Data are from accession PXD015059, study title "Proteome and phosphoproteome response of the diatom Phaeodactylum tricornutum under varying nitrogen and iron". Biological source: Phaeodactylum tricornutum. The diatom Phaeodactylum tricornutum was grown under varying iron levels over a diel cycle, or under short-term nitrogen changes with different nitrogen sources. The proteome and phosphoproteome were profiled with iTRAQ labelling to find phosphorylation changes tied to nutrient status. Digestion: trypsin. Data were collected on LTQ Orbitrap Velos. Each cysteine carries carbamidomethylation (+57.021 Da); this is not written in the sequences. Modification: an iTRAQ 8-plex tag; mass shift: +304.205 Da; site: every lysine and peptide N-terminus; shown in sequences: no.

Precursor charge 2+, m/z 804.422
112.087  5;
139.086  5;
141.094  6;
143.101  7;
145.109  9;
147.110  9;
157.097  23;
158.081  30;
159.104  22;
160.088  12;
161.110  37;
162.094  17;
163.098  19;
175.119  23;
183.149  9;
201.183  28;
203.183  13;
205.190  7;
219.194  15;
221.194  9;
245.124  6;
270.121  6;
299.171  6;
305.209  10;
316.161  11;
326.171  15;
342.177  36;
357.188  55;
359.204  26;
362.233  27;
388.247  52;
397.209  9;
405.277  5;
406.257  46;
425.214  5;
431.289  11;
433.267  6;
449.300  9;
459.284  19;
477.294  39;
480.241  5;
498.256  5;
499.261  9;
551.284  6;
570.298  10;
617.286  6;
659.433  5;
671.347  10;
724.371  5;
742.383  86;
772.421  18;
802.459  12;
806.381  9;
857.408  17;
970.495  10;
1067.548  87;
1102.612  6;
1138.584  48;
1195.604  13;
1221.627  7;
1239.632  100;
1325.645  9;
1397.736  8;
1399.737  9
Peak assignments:
- y1 +R, 175.119
- y3 +PS, 359.204
- y8, 806.381
- b1 +T, 406.257
- b2 +A, 477.294
- b5 +PID, 802.459
- b9, 1102.612
- y2-NH3, 245.124
- y3-NH3, 342.177
- y5-CH4SO, 499.261
- y6-CH4SO, 570.298
- y7-CH4SO, 671.347
- y8-CH4SO, 742.383
- y9-CH4SO, 857.408
- y10-CH4SO, 970.495
- y11-CH4SO, 1067.548
- y12-CH4SO, 1138.584
- b2-H2O, 459.284
- a2, 449.300
- parent-CH4SO^2, 772.421
- imm R-NH3, 112.087
Assignment: TAPIDATAGM(ox)PSR
Probability: 0.99
Elemental formula: C60[13C]7H114N19[15N]O23S
Calculated monoisotopic mass: 1606.8292 Da
Share of listed intensity explained: 44%
Cleavages seen: 6 of 12
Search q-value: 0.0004
Taxon: Phaeodactylum tricornutum
Measured neutral mass: 1606.829 Da
Residues whose order the peaks leave open: P3-D5, A6-G9, P11-S12